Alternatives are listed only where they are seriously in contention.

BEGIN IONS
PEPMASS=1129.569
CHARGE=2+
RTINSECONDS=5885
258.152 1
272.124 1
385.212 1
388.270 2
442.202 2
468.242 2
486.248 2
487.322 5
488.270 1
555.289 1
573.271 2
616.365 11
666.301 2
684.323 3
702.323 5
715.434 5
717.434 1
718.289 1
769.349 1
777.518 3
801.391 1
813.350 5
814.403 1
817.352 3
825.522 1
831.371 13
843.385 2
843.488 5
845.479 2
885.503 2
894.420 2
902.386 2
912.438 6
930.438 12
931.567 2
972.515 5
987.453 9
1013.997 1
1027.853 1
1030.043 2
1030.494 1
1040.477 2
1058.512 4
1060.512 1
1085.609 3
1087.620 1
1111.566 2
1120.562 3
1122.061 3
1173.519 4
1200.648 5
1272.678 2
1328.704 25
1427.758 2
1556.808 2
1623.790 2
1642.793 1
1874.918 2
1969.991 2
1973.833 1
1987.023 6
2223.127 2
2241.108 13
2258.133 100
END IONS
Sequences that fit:
* EAALTSEEVGADLEQVEVLQK - 0.99
PTMs: none | Theoretical neutral mass: 2257.1325 Da | Share of listed intensity explained: 76% | Bond coverage: 13 of 20 | Protein: Spectrin alpha chain, non-erythrocytic 1 (SPTAN1, Q13813) | Protein positions: 1111-1131 | Species: Homo sapiens | Neutral mass: 2257.123 Da | Order not fixed by the main ion series: E1-A3, S6-E7, L13-E14, V18-K21
Ions assigned: 2258.13 [precursor], 1328.70 [y12], 831.37 [b8], 930.44 [b9], 616.37 [y5], 987.45 [b10], 912.44 [b9-H2O], 1987.02 [y18], 487.32 [y4], 843.49 [y7], 702.32 [b7], 813.35 [b8-H2O], 715.43 [y6], 1200.65 [y10], 1058.51 [b11], 1173.52 [b12], 684.32 [b7-H2O], 1085.61 [y9], 1120.56 [precursor-H2O^2], 1556.81 [y14], 1427.76 [y13], 1040.48 [b11-H2O], 486.25 [b5], 468.24 [b5-H2O], 1969.99 [y18-NH3], 385.21 [b4], 1642.79 [b16], 272.12 [b3]

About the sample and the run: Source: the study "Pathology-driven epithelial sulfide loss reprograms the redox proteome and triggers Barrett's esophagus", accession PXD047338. Sampled organism(s): Homo sapiens. Sample conditions: material: esophageal biopsy. Digestion protease: trypsin. These spectra were measured on timsTOF Pro 2.